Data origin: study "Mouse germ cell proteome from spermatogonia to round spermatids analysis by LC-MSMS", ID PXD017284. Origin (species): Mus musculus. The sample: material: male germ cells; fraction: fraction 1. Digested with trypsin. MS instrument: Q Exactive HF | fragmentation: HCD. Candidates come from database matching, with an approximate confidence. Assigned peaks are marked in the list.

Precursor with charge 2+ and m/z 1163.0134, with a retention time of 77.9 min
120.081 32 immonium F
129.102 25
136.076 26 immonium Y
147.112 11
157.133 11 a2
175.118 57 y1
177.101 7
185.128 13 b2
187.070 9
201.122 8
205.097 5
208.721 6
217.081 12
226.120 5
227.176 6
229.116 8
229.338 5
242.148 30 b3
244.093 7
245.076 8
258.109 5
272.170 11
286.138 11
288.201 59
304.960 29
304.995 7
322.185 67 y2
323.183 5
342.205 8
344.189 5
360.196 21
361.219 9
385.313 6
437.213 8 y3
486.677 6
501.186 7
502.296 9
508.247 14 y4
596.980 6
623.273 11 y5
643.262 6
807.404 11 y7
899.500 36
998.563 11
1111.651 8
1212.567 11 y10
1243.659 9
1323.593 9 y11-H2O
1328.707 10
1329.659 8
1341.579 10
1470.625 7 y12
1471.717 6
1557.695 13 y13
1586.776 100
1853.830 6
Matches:
#1 ALGFYDTSEENYQALDADFR	firm
Modified residues: none
Error: -4.8 ppm
Share of listed intensity explained: 37%
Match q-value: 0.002
Precursor neutral mass: 2324.012 Da